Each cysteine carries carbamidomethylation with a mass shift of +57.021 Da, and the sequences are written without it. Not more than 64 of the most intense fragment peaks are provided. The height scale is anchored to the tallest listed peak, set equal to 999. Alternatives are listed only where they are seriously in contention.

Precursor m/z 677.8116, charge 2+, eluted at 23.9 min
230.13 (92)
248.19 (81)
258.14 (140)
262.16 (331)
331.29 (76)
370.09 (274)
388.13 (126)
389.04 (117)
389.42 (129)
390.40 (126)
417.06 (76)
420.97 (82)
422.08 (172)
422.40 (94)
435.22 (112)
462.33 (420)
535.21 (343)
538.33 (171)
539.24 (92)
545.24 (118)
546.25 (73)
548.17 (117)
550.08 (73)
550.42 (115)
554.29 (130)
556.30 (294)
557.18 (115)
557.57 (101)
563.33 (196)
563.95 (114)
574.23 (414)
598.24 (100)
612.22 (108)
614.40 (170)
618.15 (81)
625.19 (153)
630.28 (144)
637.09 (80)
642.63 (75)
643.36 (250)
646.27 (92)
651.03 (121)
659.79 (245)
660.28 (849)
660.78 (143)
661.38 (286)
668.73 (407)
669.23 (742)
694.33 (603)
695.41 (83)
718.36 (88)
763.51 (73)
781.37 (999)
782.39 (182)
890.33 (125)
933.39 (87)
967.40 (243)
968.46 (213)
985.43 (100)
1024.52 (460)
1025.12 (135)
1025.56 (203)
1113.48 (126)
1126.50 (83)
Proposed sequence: TGATGWSGSQSSTK - 0.99
Calculated monoisotopic mass: 1353.6161 Da | Precursor mass error: -5.5 ppm | Matched intensity: 45% | Neutral mass: 1353.609 Da | Residues whose order the peaks leave open: T1-A3, T13-K14
What each peak is:
230.13 (92) [b3]
248.19 (81) [y2]
258.14 (140) [?]
262.16 (331) [?]
331.29 (76) [b4]
370.09 (274) [b5-18]
388.13 (126) [b5]
389.04 (117) [?]
389.42 (129) [?]
390.40 (126) [?]
417.06 (76) [?]
420.97 (82) [?]
422.08 (172) [y4]
422.40 (94) [?]
435.22 (112) [?]
462.33 (420) [?]
535.21 (343) [?]
538.33 (171) [?]
539.24 (92) [?]
545.24 (118) [?]
546.25 (73) [?]
548.17 (117) [?]
550.08 (73) [?]
550.42 (115) [y5]
554.29 (130) [?]
556.30 (294) [b6-18]
557.18 (115) [b6-18 isotope]
557.57 (101) [?]
563.33 (196) [y11(2+)]
563.95 (114) [?]
574.23 (414) [b6]
598.24 (100) [?]
612.22 (108) [?]
614.40 (170) [?]
618.15 (81) [?]
625.19 (153) [?]
630.28 (144) [?]
637.09 (80) [?]
642.63 (75) [?]
643.36 (250) [b7-18]
646.27 (92) [?]
651.03 (121) [?]
659.79 (245) [?]
660.28 (849) [?]
660.78 (143) [?]
661.38 (286) [?]
668.73 (407) [?]
669.23 (742) [precursor-18(2+)]
694.33 (603) [y7]
695.41 (83) [y7 isotope]
718.36 (88) [b8]
763.51 (73) [y8-18]
781.37 (999) [y8]
782.39 (182) [y8 isotope]
890.33 (125) [?]
933.39 (87) [b10]
967.40 (243) [y9]
968.46 (213) [?]
985.43 (100) [?]
1024.52 (460) [y10]
1025.12 (135) [?]
1025.56 (203) [?]
1113.48 (126) [?]
1126.50 (83) [?]

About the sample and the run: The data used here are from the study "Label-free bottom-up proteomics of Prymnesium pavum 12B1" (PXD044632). The specimen is from Prymnesium parvum. Recorded for this sample: strain: 12B1; material: lyophilized cell pellet; extract: tryptic peptides (urea/SDS lysate). Digestion: trypsin. MS2 spectra: CID, acquired on Orbitrap Fusion. Fragments were measured at unit resolution, so match them within 0.5 m/z.